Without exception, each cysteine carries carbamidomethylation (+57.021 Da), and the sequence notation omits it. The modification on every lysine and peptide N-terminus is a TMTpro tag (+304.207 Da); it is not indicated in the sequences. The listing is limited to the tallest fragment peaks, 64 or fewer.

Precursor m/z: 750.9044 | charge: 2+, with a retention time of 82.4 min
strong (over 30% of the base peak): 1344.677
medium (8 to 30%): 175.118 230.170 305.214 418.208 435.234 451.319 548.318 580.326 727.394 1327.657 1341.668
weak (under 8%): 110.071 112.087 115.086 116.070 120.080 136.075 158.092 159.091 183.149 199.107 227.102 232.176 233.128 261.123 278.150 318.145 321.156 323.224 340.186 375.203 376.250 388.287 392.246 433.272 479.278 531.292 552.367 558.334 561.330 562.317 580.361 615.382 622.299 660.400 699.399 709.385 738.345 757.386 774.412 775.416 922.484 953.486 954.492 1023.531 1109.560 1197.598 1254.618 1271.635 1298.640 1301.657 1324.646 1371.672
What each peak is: 175.118 is y1, 435.234 is y3, 548.318 is y4, 774.412 is y6, 1109.560 is y9, 392.246 is b1, 479.278 is b2, 580.326 is b3, 727.394 is b4, 953.486 is b6, 158.092 is y1-NH3, 321.156 is y2-NH3, 418.208 is y3-NH3, 531.292 is y4-NH3, 757.386 is y6-NH3, 562.317 is b3-H2O, 709.385 is b4-H2O, 699.399 is a4, 340.186 is internal-PEL, 112.087 is Imm-R-NH3, 120.080 is Imm-F, 136.075 is Imm-Y, 305.214 is whole tag, 954.492 is b6 isotope
Likeliest peptide: SSTFPELPYR
Assignment confidence: 0.99
PTMs: only the fixed ones | Molecular formula: C63[13C]7H106N14[15N]2O20 | Error: -0.2 ppm | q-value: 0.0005 | Protein: Phenylalanine--tRNA ligase beta subunit (Farsb, Q9WUA2) | Location: 296-305 | Protein's organism: Mus musculus | Order taken from the database: P5-E6, P8-Y9

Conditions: Sampled organism(s): Mus musculus. The sample: material: chondrocytes; extract: total protein (unenriched); fraction: 04. Peptides were generated by digestion with trypsin. Acquisition instrument: Orbitrap Fusion Lumos.